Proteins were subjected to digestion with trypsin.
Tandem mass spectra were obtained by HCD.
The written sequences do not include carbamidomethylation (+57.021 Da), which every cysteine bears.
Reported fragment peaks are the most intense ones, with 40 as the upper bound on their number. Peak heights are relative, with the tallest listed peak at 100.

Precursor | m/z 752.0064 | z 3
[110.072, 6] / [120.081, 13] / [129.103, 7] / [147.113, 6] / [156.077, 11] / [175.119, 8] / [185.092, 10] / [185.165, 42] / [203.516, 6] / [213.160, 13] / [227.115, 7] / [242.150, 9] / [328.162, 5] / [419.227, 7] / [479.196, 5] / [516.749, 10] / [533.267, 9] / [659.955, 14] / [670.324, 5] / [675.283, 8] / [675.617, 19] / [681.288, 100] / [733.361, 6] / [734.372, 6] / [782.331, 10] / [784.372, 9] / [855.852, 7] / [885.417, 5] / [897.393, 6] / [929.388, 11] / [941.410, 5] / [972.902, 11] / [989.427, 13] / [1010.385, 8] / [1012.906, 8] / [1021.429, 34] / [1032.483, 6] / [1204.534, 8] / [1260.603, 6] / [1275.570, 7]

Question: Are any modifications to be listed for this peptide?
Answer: Yes, it is modified: oxidation on M6.

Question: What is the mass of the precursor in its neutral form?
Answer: M = (m/z − 1.00728) × 3 = 2252.997 Da.

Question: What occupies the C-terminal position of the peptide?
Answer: Lysine, symbol K.

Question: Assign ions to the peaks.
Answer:
147.113 → y1
419.227 → y5
533.267 → y6
670.324 → y7
784.372 → y8
885.417 → y9
1032.483 → y10
516.749 → y10^2
1204.534 → y12
1275.570 → y13
782.331 → y15^2
855.852 → y16^2
929.388 → y17^2
972.902 → y18^2
1021.429 → y19^2
681.288 → y19^3
213.160 → b2
129.103 → y1-H2O
989.427 → y19-CH4SO^2
1012.906 → y19-NH3^2
185.165 → a2
185.092 → internal PS
479.196 → internal PSFM(ox)
110.072 → immonium H
120.081 → immonium F

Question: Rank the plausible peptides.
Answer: VIPSFM(ox)CQAGDFTNHNGTGGK
Confidence in the match: 99%
Alternative assignments: -